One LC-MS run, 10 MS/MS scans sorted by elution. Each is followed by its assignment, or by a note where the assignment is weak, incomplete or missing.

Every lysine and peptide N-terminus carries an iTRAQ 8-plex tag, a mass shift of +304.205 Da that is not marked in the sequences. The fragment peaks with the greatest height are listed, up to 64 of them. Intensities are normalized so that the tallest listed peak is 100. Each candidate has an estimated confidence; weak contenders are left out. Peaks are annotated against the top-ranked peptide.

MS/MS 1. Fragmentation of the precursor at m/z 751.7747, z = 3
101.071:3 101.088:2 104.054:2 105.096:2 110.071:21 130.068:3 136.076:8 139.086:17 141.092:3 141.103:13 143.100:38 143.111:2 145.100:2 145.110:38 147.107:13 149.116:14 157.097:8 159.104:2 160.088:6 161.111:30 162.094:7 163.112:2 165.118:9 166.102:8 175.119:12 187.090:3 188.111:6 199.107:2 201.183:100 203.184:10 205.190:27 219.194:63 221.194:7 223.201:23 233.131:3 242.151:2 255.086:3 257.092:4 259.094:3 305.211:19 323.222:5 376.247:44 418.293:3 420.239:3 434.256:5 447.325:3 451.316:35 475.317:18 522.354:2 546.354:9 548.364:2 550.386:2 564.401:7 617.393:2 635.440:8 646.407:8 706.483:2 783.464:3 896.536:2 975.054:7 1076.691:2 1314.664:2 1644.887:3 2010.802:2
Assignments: y1 +K (451.316) | y2 +L (564.401) | y3 +A (635.440) | y4 +A (706.483) | y8 (1076.691) | b1 +A (376.247) | b2 +V (475.317) | b3 +A (546.354) | b4 +A (617.393) | a2 (447.325) | whole tag (305.211)
Assignment: AVAASSDRN[Deamidated]GISLAALK
Chance of being right: 0.65
Other contenders: AVAASSDRNGISLAALK with an M+1 precursor - 0.25
The 1 Da shift has two readings: isotope or deamidation.
Species: Acanthochromis polyacanthus

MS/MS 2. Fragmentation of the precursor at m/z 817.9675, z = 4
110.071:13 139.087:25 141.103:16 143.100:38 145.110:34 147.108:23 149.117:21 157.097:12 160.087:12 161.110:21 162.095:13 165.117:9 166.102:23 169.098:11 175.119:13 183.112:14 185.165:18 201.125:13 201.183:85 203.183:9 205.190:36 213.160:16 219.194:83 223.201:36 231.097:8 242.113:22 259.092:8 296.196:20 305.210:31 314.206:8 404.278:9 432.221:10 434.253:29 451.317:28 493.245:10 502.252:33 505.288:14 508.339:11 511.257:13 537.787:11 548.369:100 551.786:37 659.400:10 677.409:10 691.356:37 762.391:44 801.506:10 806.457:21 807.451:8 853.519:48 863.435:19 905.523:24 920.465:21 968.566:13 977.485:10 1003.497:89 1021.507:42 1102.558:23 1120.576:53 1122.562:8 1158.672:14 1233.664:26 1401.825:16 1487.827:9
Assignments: y1 +K (451.317) | y2 +P (548.369) | y3 +E (677.409) | y4 +E (806.457) | y5 +V (905.523) | y10++ (853.519) | y12++ +TE (968.566) | b1 +E (434.253) | b2 +A (505.288) | b4 +GE (691.356) | b5 +A (762.391) | b6 +T (863.435) | b7 +G (920.465) | b8 +T (1021.507) | b9 +V (1120.576) | b10 +L (1233.664) | y3-H2O (659.400) | b8-H2O (1003.497) | b9-H2O (1102.558) | int(PA-CO) (141.103) | int(PA) (169.098) | int(VL-CO) (185.165) | int(VL) (213.160) | int(TE) (231.097) | int(EE) (259.092) | int(TVL-H2O) (296.196) | int(TVL) (314.206) | int(PATVK) (801.506) | whole tag (305.210)
Assignment: EAGEATGTVLVTEPATVKVEEPK with an M+1 precursor
Chance of being right: 0.99
Monoisotopic mass: 3266.8378 Da

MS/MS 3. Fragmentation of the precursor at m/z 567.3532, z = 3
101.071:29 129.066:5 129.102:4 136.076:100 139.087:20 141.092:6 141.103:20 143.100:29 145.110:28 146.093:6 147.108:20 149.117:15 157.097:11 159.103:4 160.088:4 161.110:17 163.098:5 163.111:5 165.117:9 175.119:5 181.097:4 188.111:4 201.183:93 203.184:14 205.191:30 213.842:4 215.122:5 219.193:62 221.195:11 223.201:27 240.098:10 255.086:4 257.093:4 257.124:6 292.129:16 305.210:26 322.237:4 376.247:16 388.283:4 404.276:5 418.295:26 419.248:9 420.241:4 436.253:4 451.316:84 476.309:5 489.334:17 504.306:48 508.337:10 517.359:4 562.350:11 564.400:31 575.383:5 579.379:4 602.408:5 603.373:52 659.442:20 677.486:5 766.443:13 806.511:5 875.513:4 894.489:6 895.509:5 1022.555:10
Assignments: y1 +K (451.316) | y2 +I (564.400) | y3 +L (677.486) | b1 +A (376.247) | b2 +Q (504.306) | b3 +V (603.373) | b4 +Y (766.443) | b5 +Q (894.489) | b6 +Q (1022.555) | a2 (476.309) | a3 (575.383) | Q immonium (101.071) | Y immonium (136.076) | whole tag (305.210)
Assignment: AQVYQQLIK with an M+1 precursor
Chance of being right: 0.99
Monoisotopic mass: 1698.0290 Da; Species: Acanthochromis polyacanthus

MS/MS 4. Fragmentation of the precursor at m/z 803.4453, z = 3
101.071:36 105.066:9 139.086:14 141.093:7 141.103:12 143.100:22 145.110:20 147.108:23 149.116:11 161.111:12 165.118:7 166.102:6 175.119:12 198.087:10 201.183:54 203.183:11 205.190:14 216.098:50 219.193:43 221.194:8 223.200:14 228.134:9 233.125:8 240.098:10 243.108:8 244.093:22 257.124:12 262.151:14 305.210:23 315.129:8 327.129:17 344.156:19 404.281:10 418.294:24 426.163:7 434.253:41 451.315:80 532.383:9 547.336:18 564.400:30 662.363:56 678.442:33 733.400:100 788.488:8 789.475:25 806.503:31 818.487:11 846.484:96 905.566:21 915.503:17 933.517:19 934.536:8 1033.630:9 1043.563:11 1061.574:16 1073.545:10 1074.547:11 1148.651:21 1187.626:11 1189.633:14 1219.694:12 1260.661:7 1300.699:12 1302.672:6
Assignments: y1 +K (451.315) | y2 +L (564.400) | y3 +N (678.442) | y4 +Q (806.503) | y5 +V (905.566) | y7 +GA (1033.630) | y8 +N[Deamidated] (1148.651) | y9 +A (1219.694) | b1 +E (434.253) | b2 +I (547.336) | b3 +D (662.363) | b4 +A (733.400) | b5 +I (846.484) | b6 +S (933.517) | b7 +Q (1061.574) | b8 +Q (1189.633) | b9 +A (1260.661) | y4-H2O (788.488) | y4-NH3 (789.475) | b6-H2O (915.503) | b7-H2O (1043.563) | a5 (818.487) | int(SQ-H2O) (198.087) | int(SQ) (216.098) | int(VQ) (228.134) | int(QN) (243.108) | int(AN[Deamidated]G) (244.093) | int(QQ) (257.124) | int(QAN[Deamidated]) (315.129) | int(SQQ) (344.156) | Q immonium (101.071) | whole tag (305.210)
Assignment: EIDAISQQAN[Deamidated]GAVQNLK
Chance of being right: 0.90
Monoisotopic mass: 2407.3168 Da; Precursor mass error: -1.1 ppm; Species: Acanthochromis polyacanthus

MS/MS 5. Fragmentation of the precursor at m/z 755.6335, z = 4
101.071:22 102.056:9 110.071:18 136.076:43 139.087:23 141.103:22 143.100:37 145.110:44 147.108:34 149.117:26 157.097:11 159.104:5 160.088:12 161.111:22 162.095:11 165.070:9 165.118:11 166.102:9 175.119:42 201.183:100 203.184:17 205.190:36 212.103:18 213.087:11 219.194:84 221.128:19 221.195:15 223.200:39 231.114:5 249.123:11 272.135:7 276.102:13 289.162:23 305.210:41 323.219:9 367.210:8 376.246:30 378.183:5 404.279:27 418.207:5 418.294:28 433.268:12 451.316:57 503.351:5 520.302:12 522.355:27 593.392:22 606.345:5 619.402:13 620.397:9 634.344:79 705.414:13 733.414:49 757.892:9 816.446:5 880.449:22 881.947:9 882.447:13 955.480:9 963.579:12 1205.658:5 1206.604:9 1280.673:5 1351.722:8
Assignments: y1 +R (175.119) | y2 +N (289.162) | y3 +E (418.207) | y5 +KL (963.579) | y8 +SDD (1280.673) | y9 +A (1351.722) | y10++ +Y (757.892) | y12++ +TF (881.947) | y13++ +F (955.480) | b1 +A (376.246) | b2 +G (433.268) | b3 +S (520.302) | b4 +N (634.344) | b5 +V (733.414) | b6 +M[Oxidation] (880.449) | y2-NH3 (272.135) | b6-CH4SO (816.446) | a5 (705.414) | Q immonium (101.071) | E immonium (102.056) | Y immonium (136.076) | whole tag (305.210) | y12++ M+1 (882.447)
Assignment: AGSNVM[Oxidation]QTFTFYASDDKLENR with an M+1 precursor
Chance of being right: 0.98
Monoisotopic mass: 3017.5014 Da; Species: Acanthochromis polyacanthus

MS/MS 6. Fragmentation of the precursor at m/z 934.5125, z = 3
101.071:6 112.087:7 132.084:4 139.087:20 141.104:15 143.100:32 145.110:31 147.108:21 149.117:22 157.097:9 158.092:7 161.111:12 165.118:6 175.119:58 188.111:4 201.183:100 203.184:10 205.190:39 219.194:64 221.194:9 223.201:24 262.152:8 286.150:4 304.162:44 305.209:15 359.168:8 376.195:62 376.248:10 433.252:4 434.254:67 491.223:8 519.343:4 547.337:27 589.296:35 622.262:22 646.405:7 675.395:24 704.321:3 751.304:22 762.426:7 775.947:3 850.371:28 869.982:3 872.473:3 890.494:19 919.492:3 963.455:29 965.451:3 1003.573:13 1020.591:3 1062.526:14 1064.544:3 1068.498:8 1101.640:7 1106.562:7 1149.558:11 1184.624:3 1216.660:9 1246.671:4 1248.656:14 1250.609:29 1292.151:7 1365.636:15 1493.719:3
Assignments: y1 +R (175.119) | y2 +S (262.152) | y3 +N (376.195) | y4 +D (491.223) | y5 +M (622.262) | y6 +E (751.304) | y7 +V (850.371) | y8 +I (963.455) | y9 +V (1062.526) | y10 +S (1149.558) | y11 +T (1250.609) | y12 +D (1365.636) | b1 +E (434.254) | b2 +L (547.337) | b3 +Q (675.395) | b4 +S (762.426) | b5 +Q (890.494) | b6 +I (1003.573) | b8++ +KD (775.947) | b10++ +TS (869.982) | y1-NH3 (158.092) | y3-NH3 (359.168) | b5-H2O (872.473) | a2 (519.343) | Q immonium (101.071) | R-NH3 immonium (112.087)
Assignment: ELQSQIKDTSVIVEMDNSR with an M+1 precursor
Chance of being right: 0.90
Monoisotopic mass: 2799.4898 Da

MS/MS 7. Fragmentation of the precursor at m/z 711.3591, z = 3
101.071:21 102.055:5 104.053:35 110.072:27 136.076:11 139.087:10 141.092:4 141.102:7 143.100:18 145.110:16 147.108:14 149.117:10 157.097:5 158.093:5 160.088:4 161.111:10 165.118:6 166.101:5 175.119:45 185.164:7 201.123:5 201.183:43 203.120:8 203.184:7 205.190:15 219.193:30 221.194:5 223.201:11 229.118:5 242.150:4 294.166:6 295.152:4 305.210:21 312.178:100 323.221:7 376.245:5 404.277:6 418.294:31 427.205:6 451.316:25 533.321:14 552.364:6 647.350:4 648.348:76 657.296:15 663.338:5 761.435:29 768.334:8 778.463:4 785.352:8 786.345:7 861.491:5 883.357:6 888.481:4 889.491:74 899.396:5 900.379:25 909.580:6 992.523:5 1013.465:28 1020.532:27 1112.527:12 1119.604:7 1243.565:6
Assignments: y1 +R (175.119) | y2 +H (312.178) | y3 +D (427.205) | y5 +TE (657.296) | y6 +Q (785.352) | y7 +N[Deamidated] (900.379) | y8 +L (1013.465) | y9 +V (1112.527) | y10 +M (1243.565) | b1 +I (418.294) | b2 +D (533.321) | b3 +D (648.348) | b4 +L (761.435) | b5 +Q (889.491) | b6 +M (1020.532) | b7 +V (1119.604) | y1-NH3 (158.093) | y2-H2O (294.166) | y2-NH3 (295.152) | y6-NH3 (768.334) | y7-NH3 (883.357) | a5 (861.491) | int(DL-CO) (201.123) | int(DL) (229.118) | int(LQ) (242.150) | Q immonium (101.071) | E immonium (102.055) | M immonium (104.053) | H immonium (110.072) | whole tag (305.210)
Assignment: IDDLQMVLN[Deamidated]QTEDHR
Chance of being right: 0.85
Other contenders: IDDLQMVLNQ[Deamidated]TEDHR - 0.15
Same sequence; the site is what is uncertain.
Monoisotopic mass: 2131.0522 Da; Precursor mass error: +1.5 ppm; Species: Acanthochromis polyacanthus

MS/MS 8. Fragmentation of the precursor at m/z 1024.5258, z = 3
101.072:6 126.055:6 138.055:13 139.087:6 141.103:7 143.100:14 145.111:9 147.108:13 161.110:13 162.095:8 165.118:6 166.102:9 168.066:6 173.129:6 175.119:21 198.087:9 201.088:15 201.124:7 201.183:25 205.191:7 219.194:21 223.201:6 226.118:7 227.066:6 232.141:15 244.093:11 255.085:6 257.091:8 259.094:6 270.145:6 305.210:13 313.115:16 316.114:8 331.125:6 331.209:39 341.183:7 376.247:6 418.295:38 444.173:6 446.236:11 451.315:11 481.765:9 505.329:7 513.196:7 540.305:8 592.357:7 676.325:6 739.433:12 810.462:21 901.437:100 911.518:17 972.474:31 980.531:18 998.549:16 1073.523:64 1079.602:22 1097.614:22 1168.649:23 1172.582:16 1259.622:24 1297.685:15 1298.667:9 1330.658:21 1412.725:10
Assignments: y1 +R (175.119) | y2 +G (232.141) | y3 +V (331.209) | y4 +D (446.236) | y6 +TE (676.325) | y8 +PQ (901.437) | y9 +A (972.474) | y10 +T (1073.523) | y11 +V (1172.582) | y12 +S (1259.622) | y13 +A (1330.658) | b1 +L (418.295) | b2 +S (505.329) | b3 +S (592.357) | b4 +F (739.433) | b5 +A (810.462) | b6 +T (911.518) | b7 +S (998.549) | b8 +V (1097.614) | b9 +A (1168.649) | b10 +E (1297.685) | b11 +D (1412.725) | b7-H2O (980.531) | b8-H2O (1079.602) | int(SI-CO) (173.129) | int(AE) (201.088) | int(SI) (201.124) | int(PQ) (226.118) | int(DQ) (244.093) | int(TAP) (270.145) | int(DQS-H2O) (313.115) | int(AED) (316.114) | int(DQS) (331.125) | int(AEDQ) (444.173) | Q immonium (101.072) | whole tag (305.210)
Assignment: LSSFATSVAEDQSIASVTAPQTEDVGR with an M+1 precursor
Chance of being right: 0.98
Monoisotopic mass: 3069.5409 Da; Species: Acanthochromis polyacanthus

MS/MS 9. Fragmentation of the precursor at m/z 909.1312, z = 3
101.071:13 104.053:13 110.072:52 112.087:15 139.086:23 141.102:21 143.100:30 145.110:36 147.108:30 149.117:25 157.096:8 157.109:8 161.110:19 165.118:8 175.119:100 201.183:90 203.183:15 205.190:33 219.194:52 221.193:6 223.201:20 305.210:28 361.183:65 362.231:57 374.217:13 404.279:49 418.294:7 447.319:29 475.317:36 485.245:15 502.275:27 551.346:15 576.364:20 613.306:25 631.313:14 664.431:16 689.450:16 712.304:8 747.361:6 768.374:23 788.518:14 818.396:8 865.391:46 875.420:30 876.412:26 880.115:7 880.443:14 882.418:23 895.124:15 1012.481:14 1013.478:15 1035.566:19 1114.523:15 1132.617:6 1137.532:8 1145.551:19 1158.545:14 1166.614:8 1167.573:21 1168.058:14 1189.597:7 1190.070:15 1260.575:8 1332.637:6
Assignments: y1 +R (175.119) | y3 +GE (361.183) | y7 (747.361) | y8 +A (818.396) | y9 +G (875.420) | y10 +H (1012.481) | b1 +V (404.279) | b2 +F (551.346) | b3 +L (664.431) | b6 +NQE (1035.566) | b7 +M (1166.614) | y1-H2O (157.109) | Q immonium (101.071) | M immonium (104.053) | H immonium (110.072) | R-NH3 immonium (112.087) | whole tag (305.210) | y10 M+1 (1013.478)
Assignment: VFLNQEMVQAFTHGAATVDGER with an M+1 precursor
Chance of being right: 0.98
Monoisotopic mass: 2723.3644 Da; Species: Acanthochromis polyacanthus

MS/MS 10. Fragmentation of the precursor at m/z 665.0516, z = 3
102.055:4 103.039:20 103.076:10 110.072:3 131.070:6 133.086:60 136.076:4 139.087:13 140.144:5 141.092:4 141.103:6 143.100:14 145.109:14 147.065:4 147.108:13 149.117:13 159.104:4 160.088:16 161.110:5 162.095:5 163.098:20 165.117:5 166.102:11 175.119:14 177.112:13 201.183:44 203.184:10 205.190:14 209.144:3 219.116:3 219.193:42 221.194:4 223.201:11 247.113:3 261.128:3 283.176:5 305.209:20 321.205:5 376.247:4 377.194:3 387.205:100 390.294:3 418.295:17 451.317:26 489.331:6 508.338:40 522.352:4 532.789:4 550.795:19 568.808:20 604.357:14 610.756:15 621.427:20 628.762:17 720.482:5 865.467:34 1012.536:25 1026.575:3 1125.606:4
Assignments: y1 +K (451.317) | y2 +G (508.338) | y4 +VL (720.482) | b1 +L (418.295) | b2 +A (489.331) | b3 +D (604.357) | b5 +FN (865.467) | b6 +F (1012.536) | whole tag (305.209)
Assignment: LADFNFLM[Oxidation]VLGK with an M+1 precursor
Chance of being right: 0.99
Monoisotopic mass: 1991.1375 Da

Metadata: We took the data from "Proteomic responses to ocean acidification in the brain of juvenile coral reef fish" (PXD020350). Taxonomy: Acanthochromis polyacanthus. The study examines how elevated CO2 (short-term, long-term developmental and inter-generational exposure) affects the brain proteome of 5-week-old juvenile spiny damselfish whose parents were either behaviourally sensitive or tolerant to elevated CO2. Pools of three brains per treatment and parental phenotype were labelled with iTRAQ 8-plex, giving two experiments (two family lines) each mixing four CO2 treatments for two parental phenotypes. Conditions of this sample: material: whole brain; time: juvenile, 5 weeks old; extract: protein, tryptic peptides, SCX fractionated; mixed channels: control and elevated CO2 (short-term, long-term, inter-generational) for sensitive and tolerant parental phenotypes. Cleavage enzyme: trypsin. Acquired on Q Exactive HF.